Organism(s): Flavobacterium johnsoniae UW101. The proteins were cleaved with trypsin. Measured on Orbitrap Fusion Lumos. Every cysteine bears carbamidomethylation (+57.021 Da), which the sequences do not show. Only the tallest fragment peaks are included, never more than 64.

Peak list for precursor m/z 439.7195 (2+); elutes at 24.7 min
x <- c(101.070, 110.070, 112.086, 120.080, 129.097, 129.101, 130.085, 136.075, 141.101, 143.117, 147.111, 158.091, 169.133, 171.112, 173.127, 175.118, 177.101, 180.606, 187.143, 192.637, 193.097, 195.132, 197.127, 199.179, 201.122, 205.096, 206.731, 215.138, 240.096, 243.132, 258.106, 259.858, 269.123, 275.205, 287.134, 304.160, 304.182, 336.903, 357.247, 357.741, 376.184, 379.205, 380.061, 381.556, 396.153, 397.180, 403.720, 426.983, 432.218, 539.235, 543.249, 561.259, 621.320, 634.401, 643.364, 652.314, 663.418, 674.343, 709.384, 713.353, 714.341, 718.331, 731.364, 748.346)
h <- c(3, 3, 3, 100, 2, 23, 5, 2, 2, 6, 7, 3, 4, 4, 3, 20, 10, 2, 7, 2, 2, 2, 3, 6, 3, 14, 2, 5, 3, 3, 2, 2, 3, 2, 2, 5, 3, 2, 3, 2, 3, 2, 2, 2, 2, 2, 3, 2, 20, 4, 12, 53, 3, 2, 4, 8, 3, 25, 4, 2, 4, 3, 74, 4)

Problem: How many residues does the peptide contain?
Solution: It has 7 residues.

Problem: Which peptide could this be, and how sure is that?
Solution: FGIEQER
Confidence in the match: 0.99
Competing matches: none close

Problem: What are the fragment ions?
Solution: y1 (175.118), y2 (304.160), y3 (432.218), y4 (561.259), y5 (674.343), y6 (731.364), b2 (205.096), y1-NH3 (158.091), y2-NH3 (287.134), y4-H2O (543.249), y6-H2O (713.353), y6-NH3 (714.341), a2 (177.101), internal-GI-CO (143.117), internal-GI (171.112), internal-IE-CO (215.138), internal-EQ-H2O (240.096), internal-IE (243.132), internal-EQ (258.106), imm. Q (101.070), imm. R-NH3 (112.086), imm. F (120.080)

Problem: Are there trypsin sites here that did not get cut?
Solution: No, none.